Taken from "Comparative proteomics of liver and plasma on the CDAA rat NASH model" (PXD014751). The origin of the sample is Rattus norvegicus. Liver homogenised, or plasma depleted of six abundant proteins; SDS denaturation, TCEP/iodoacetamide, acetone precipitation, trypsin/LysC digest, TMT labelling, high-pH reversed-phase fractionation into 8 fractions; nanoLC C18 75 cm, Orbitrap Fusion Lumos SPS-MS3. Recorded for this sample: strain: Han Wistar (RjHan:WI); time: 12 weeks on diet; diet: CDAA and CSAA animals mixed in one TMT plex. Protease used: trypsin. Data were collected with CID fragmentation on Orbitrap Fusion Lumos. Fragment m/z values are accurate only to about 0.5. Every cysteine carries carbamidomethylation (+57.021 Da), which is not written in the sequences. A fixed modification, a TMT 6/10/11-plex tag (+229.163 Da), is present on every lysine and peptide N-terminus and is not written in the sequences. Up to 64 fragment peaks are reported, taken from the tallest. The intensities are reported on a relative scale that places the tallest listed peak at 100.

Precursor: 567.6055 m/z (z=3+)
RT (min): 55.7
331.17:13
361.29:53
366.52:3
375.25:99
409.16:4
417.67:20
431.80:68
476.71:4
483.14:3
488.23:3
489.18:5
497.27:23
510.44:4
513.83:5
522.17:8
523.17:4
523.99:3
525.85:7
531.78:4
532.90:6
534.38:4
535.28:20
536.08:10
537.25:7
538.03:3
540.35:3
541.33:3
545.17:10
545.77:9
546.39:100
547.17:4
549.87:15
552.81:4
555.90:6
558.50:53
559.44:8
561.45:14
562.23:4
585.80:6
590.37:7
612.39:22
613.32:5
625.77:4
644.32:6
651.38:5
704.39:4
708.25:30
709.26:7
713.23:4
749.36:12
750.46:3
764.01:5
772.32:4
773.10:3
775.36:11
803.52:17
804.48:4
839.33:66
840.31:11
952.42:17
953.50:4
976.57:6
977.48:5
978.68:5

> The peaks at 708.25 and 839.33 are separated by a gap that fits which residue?
Gap: 131.08 | Match: methionine (M) | Residue mass: 131.04

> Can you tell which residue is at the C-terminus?
R, that is, arginine.

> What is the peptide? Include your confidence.
1. HSSAHIMGEAM(ox)ER, 0.99

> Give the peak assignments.
522.17 y4 | 651.38 y5 +E | 708.25 y6 +G | 839.33 y7 +M | 952.42 y8 +I | 476.71 y8 2+ | 545.17 y9 2+ +H | 541.33 b3 +HSS | 612.39 b4 +A | 749.36 b5 +H | 375.25 b5 2+ | 431.80 b6 2+ +I | 497.27 b7 2+ +M | 525.85 b8 2+ +G | 590.37 b9 2+ +E | 625.77 b10 2+ +A | 417.67 b10 3+ | 613.32 b4 isotope | 709.26 y6 isotope | 750.46 b5 isotope | 840.31 y7 isotope | 953.50 y8 isotope

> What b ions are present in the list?
b3, b4, b5, b6, b7, b8, b9 and b10.

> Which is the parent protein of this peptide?
Threonine--tRNA ligase 1, cytoplasmic (Tars1, Q5XHY5), residues 127 to 139.